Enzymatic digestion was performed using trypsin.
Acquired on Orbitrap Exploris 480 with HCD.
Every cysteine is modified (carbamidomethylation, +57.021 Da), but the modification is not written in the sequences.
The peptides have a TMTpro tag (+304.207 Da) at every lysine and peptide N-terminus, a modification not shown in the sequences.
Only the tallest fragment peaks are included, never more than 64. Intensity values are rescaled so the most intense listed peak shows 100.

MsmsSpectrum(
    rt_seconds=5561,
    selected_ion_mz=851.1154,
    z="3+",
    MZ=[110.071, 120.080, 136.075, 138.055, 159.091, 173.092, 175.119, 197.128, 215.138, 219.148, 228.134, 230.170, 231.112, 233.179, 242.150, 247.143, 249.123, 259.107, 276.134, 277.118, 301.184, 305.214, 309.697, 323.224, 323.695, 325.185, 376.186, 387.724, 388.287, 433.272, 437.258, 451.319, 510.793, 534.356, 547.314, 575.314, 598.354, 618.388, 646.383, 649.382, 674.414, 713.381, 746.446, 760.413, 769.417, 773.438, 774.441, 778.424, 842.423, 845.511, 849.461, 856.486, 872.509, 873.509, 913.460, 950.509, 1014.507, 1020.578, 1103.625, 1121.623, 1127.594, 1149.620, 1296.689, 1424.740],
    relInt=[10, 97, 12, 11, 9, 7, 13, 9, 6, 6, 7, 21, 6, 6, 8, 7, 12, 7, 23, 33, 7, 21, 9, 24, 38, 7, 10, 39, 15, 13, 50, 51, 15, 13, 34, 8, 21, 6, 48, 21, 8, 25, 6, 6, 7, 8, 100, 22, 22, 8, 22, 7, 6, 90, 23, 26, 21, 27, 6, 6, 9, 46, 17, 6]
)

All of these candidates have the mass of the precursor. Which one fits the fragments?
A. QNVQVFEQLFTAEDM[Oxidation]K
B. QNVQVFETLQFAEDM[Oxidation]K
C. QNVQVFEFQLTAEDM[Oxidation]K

Option C: QNVQVFEFQLTAEDM[Oxidation]K. b and y ions matched: 13 for A, 12 for B and 16 for C.

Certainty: 0.99
What each peak is: y1 = 451.32, y2 = 598.35, y3 = 713.38, y4 = 842.42, y5 = 913.46, y6 = 1014.51, y7 = 1127.59, b1 = 433.27, b2 = 547.31, b3 = 646.38, b4 = 774.44, b5 = 873.51, b6 = 1020.58, b7 = 1149.62, b8 = 1296.69, b9 = 1424.74, y2-CH4SO = 534.36, y3-CH4SO = 649.38, y4-CH4SO = 778.42, y5-CH4SO = 849.46, y6-CH4SO = 950.51, b5-NH3 = 856.49, a3 = 618.39, a4 = 746.45, a5 = 845.51, a7 = 1121.62, internal TA = 173.09, internal LT-H2O = 197.13, internal LT = 215.14, internal VF-CO = 219.15, internal VQ = 228.13, internal QL = 242.15, internal VF = 247.14, internal FE-CO = 249.12, internal FE-H2O = 259.11, internal FQ = 276.13, internal FE = 277.12, internal VFE = 376.19, imm F = 120.08, intact tag = 305.21